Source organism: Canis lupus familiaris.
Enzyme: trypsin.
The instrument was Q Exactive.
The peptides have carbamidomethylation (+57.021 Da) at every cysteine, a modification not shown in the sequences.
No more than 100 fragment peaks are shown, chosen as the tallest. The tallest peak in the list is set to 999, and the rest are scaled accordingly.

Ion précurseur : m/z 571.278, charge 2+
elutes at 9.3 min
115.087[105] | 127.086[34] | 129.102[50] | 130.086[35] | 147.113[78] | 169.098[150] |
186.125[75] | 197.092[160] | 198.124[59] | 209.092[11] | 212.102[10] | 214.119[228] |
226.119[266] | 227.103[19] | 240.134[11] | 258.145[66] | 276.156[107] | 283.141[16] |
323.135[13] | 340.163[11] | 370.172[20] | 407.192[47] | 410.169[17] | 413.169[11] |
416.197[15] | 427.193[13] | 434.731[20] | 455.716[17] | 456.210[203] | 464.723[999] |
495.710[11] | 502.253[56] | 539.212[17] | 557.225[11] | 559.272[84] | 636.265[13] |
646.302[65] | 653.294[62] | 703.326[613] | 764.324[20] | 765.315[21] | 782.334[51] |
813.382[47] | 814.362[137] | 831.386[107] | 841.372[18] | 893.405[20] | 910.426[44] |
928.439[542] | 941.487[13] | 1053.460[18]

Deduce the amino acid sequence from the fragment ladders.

Precursor (2+) at m/z 571.278: neutral mass 1140.541 Da.

With water plus a proton (19.018) as the starting point, the y ladder from the C-terminus reads:
y1 147.113: +128.095 = K
y2 276.156: +129.043 = E
y4 502.253: +226.097 = tentatively E + P, order unknown
y5 559.272: +57.019 = G
y6 646.302: +87.030 = S
y7 703.326: +57.024 = G
y8 831.386: +128.060 = Q
y9 928.439: +97.053 = P
MH+ - last y ion: 213.11 = tentatively G + R, or N + V, order unknown

Combined: <213.11>PQGSG<226.097>EK. These steps give only the mass of each gap.

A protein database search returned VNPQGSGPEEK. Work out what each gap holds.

The gap of 213.11 is VN, calculated 213.111.
The gap of 226.097 is PE, calculated 226.095.
Peptide mass: 1140.541 Da (calculated).

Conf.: confident, 99%
Annotation: y9++ (464.723); y7 (703.326); y9 (928.439); internal PQ (226.119); b2 (214.119); y9-NH3++ (456.210); b2-NH3 (197.092); y8-NH3 (814.362); y8 (831.386); y2 (276.156); y5 (559.272); y1 (147.113); a2 (186.125); y2-H2O (258.145); y6 (646.302); internal PQ-CO (198.124); y4 (502.253); y1-H2O (129.102); y8-H2O++ (407.192); y8-H2O (813.382); y9-H2O (910.426); y1-NH3 (130.086); internal PQGS (370.172); internal PE (227.103); y9-H2O++ (455.716); internal PQG (283.141); y8++ (416.197); internal PQGSG (427.193); internal NPQ (340.163); internal PE-H2O (209.092); internal GPEE (413.169); internal NP (212.102)